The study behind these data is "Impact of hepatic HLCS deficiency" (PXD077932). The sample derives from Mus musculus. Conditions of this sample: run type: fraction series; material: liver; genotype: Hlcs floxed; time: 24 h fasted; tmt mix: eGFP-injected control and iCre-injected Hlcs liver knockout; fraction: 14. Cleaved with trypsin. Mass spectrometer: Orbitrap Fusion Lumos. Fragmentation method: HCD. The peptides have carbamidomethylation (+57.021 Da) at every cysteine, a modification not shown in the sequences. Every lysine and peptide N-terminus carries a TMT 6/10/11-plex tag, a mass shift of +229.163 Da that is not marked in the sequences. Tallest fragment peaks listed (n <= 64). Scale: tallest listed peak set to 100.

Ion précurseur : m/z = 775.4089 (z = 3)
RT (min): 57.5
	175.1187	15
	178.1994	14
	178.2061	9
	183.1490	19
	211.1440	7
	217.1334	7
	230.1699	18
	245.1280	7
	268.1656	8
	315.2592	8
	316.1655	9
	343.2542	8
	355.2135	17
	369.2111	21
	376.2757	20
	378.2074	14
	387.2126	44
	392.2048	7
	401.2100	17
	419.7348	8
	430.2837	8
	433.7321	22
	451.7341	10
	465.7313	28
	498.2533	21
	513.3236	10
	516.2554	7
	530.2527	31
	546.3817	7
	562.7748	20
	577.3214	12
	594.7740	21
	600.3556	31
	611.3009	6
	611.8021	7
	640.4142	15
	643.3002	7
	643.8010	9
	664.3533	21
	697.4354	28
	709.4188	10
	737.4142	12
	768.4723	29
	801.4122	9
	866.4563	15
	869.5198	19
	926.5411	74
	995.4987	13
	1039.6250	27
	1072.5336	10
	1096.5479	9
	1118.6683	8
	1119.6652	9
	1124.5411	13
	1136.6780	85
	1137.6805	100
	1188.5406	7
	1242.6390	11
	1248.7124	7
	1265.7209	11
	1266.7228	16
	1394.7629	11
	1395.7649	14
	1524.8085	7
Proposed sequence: ISM(ox)SHEEEPLGTAGPLALAR
Match confidence: 99%
Precursor mass error: +0.2 ppm
Fragment assignments: 175.1187 [y1], 183.1490 [int. PL-CO], 211.1440 [int. PL], 230.1699 [whole tag], 268.1656 [int. PLG], 315.2592 [a1], 343.2542 [b1], 369.2111 [int. PLGT], 392.2048 [b5-H2O^2], 401.2100 [b5^2], 430.2837 [b2], 465.7313 [b6^2], 513.3236 [b3-CH4SO], 530.2527 [b7^2], 577.3214 [b3], 594.7740 [b8^2], 600.3556 [b4-CH4SO], 640.4142 [y6], 643.3002 [b9^2], 643.8010 [b9^2 M+1], 664.3533 [b4], 697.4354 [y7], 737.4142 [b5-CH4SO], 768.4723 [y8], 801.4122 [b5], 866.4563 [b6-CH4SO], 869.5198 [y9], 926.5411 [y10], 995.4987 [b7-CH4SO], 1039.6250 [y11], 1118.6683 [y12-H2O], 1119.6652 [y12-H2O M+1], 1124.5411 [b8-CH4SO], 1136.6780 [y12], 1137.6805 [y12 M+1], 1188.5406 [b8], 1265.7209 [y13], 1266.7228 [y13 M+1], 1394.7629 [y14], 1395.7649 [y14 M+1]